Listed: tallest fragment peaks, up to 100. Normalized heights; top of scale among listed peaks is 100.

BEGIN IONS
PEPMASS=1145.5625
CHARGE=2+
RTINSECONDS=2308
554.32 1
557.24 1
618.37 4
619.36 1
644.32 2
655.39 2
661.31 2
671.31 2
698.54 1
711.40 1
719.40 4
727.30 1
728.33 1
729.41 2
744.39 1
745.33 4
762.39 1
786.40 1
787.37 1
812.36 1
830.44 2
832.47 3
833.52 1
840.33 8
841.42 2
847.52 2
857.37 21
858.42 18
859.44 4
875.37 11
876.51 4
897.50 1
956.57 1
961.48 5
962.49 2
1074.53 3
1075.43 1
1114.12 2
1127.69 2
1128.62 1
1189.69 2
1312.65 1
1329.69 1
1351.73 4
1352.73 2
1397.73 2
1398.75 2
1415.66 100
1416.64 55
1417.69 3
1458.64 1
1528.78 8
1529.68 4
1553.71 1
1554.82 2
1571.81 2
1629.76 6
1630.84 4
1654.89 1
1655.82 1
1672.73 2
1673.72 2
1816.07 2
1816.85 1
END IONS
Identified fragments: y6 618.37 | y7 +T 719.40 | y8 +L 832.47 | y9 +E 961.48 | y13 1415.66 | y14 +I 1528.78 | y15 +T 1629.76 | b8 875.37 | b12 1329.69 | b14 +EL 1571.81 | y13-H2O 1397.73 | b6-NH3 644.32 | b7-NH3 745.33 | b8-H2O 857.37 | y6 M+1 619.36 | y8 M+1 833.52 | b8 M+1 876.51 | y9 M+1 962.49 | y13 M+1 1416.64 | y14 M+1 1529.68 | y15 M+1 1630.84
Peptide candidates:
* AAAFNWTIPEDIELTGPM(ox)AAR, 0.99
Mods: oxidation on M18
Elemental formula: C102H156N26O32S
Bonds covered: 7 of 20
Order not shown by the fragments: A1-W6, P9-I12, G16-R21

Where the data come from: Species sampled: Mycobacterium tuberculosis variant bovis BCG. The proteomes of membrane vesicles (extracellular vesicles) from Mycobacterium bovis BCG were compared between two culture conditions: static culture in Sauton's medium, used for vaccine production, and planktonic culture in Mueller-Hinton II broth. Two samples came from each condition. Sample details: strain: BCG; material: membrane vesicles; extract: SDS-PAGE in-gel tryptic digest. The protease here was trypsin. Note that the instrument was LTQ Orbitrap Velos Pro. Expect fragment mass errors of up to 0.5 m/z.